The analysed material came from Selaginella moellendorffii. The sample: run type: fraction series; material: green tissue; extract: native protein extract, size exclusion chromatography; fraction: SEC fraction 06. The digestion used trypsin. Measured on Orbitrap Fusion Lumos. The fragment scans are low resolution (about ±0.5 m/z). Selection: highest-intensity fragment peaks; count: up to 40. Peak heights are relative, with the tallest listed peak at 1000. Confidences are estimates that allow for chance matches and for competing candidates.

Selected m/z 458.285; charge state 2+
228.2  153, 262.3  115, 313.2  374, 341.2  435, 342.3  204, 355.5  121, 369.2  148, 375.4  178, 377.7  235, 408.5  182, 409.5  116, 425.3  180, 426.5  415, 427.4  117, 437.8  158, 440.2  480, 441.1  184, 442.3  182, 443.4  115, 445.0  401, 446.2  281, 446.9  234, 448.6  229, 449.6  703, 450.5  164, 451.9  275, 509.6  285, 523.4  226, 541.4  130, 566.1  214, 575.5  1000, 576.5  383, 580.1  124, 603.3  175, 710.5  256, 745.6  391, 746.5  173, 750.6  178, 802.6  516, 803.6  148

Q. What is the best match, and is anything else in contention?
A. IGGLLSLSR (99%)

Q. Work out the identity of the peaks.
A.
262.3 y2
375.4 y3
575.5 y5
745.6 y7
802.6 y8
228.2 b3
341.2 b4
541.4 b6
523.4 b6-H2O
449.6 parent-H2O++
576.5 y5 M+1
746.5 y7 M+1
803.6 y8 M+1

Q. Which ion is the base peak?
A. The signal at m/z 575.5 is annotated y5: the last 5 residues (LSLSR), charge 1+.

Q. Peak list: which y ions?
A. y2, y3, y5, y7 and y8.